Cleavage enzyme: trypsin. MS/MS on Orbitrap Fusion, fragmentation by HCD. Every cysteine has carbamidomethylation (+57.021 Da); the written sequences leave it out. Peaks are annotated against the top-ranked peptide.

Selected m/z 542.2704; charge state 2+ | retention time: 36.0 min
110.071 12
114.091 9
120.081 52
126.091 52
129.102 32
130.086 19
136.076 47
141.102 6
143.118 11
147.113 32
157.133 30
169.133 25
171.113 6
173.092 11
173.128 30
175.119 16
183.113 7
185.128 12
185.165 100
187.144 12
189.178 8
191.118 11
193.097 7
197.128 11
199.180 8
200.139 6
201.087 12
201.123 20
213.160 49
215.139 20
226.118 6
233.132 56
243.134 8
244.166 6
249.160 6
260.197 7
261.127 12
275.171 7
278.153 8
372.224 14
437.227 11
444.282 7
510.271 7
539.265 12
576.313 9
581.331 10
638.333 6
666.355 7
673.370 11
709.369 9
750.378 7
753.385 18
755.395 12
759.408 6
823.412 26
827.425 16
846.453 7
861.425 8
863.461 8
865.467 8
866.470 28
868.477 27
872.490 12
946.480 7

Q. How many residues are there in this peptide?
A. It has 9 residues.

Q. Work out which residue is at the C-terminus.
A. K, that is, lysine.

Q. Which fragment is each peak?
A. 147.11 -> y1, 278.15 -> y2, 539.27 -> y4, 638.33 -> y5, 709.37 -> y6, 823.41 -> y7, 261.13 -> b2, 129.10 -> y1-H2O, 130.09 -> y1-NH3, 197.13 -> b2-CH4SO, 233.13 -> a2, 510.27 -> prec-CH4SO(2+), 120.08 -> imm. F

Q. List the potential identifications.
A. M(ox)INAVNFMK
How sure: high

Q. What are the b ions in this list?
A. b2.

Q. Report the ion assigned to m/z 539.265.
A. The peak at m/z 539.265 is the ion y4, which here means the last 4 residues (NFMK), charge 1+.

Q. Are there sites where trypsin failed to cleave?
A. No, none.